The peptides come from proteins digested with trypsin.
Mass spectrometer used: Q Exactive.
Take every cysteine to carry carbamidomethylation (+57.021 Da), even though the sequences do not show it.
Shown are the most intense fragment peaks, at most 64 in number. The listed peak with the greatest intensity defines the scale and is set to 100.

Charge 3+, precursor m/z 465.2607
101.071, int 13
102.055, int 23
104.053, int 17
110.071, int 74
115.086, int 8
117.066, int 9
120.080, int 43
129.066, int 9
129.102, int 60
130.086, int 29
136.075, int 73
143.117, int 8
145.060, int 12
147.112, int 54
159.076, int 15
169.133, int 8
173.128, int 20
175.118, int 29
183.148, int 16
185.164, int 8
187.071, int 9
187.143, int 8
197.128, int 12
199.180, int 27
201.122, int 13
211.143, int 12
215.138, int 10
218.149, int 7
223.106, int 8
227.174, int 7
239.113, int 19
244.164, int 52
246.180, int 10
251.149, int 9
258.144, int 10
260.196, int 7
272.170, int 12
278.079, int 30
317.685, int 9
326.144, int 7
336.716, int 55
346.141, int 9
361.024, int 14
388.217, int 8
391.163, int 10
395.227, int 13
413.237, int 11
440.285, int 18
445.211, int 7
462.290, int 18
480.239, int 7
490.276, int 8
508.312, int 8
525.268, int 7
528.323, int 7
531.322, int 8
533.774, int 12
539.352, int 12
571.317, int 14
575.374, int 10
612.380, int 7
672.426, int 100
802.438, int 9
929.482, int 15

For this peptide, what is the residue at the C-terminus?
Residue: lysine (K).

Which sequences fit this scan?
LLTHNMLTSHVK
Probability correct: 0.99

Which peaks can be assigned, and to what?
M immonium (104.053); H immonium (110.071); y1-18 (129.102); y1-17 (130.086); y1 (147.112); a2 (199.180); b2 (227.174); y2 (246.180); TSH internal (326.144); y9(2+) (533.774); y5 (571.317); y8 (929.482)
Another precursor seems to contribute: SGIPITTIK [z=2] - b2 (145.060); b3 (258.144); y2 (260.196); y4 (462.290); y5 (575.374); y6 (672.426)